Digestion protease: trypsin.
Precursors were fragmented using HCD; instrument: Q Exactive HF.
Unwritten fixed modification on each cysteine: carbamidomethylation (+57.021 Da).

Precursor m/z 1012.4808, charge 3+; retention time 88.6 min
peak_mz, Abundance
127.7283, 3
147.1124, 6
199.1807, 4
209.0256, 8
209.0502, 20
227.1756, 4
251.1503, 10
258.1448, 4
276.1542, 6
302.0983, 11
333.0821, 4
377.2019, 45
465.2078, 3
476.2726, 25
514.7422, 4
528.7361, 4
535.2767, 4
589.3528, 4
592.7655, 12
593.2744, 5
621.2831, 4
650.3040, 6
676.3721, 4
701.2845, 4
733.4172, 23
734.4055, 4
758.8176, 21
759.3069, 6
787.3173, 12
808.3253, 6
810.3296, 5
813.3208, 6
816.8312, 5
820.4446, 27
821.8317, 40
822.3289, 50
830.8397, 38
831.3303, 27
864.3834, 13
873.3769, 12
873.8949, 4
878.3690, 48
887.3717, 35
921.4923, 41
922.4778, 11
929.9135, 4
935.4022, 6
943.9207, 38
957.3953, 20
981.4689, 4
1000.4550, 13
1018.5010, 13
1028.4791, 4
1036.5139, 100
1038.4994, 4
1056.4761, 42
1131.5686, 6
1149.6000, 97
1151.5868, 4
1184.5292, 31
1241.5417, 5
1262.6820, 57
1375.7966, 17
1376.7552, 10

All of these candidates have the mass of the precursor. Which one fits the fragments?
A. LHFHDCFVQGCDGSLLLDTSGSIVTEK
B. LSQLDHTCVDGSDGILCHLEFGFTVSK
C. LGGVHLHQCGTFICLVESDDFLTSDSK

Option A: LHFHDCFVQGCDGSLLLDTSGSIVTEK. Number of matched b and y ions: 29 for A, 1 for B and 1 for C.

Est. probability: 99%
Assigned peaks: 1036.5139 y10, 1149.6000 y11, 1262.6820 y12, 822.3289 b14-NH3(2+), 878.3690 b15-H2O(2+), 377.2019 y3, 1056.4761 b8, 921.4923 y9, 821.8317 b14-H2O(2+), 943.9207 b16(2+), 830.8397 b14(2+), 887.3717 b15(2+), 1184.5292 b9, 820.4446 y8, 476.2726 y4, 733.4172 y7, 758.8176 b12(2+), 957.3953 b7, 1000.4550 b17(2+), 1018.5010 y10-H2O, 787.3173 b13(2+), 592.7655 b9(2+), 251.1503 b2, 147.1124 y1, 276.1542 y2, 935.4022 b16-NH3(2+), 650.3040 b5, 1131.5686 y11-H2O, 810.3296 b6, 1241.5417 b10, 528.7361 b8(2+), 701.2845 b11(2+), 535.2767 b4, 199.1807 int. LL-CO, 258.1448 y2-H2O, 589.3528 y5, 227.1756 int. LL, 1028.4791 a8, 621.2831 b10(2+), 981.4689 y19-H2O(2+)